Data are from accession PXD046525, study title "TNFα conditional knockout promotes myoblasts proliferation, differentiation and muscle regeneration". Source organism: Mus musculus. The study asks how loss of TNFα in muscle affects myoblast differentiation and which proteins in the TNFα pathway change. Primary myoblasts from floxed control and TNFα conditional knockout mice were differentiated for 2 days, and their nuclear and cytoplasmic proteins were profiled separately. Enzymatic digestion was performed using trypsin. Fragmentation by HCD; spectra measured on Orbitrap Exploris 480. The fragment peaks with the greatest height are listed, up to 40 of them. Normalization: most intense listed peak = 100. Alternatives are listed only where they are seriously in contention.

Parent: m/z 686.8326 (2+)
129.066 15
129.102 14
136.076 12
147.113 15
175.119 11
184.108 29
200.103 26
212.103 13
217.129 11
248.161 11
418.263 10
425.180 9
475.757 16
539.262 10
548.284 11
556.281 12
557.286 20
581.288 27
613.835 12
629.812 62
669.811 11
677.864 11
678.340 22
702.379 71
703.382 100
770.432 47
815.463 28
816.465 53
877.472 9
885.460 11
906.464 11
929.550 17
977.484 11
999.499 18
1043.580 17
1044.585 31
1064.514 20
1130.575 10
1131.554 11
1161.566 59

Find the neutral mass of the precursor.
1371.651 Da, calculated as (m/z − 1.00728) × 2.

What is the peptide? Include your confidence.
NPPSSDELDGITK (confidence 99%)

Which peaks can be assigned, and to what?
147.113 is y_1, 248.161 is y_2, 418.263 is y_4, 977.484 is y_9, 1064.514 is y_10, 1161.566 is y_11, 581.288 is y_11 2+, 629.812 is y_12 2+, 212.103 is b_2, 129.102 is y_1-H2O, 184.108 is a_2

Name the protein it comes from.
Conserved oligomeric Golgi complex subunit 5 (Cog5, Q8C0L8), residues 476 to 488.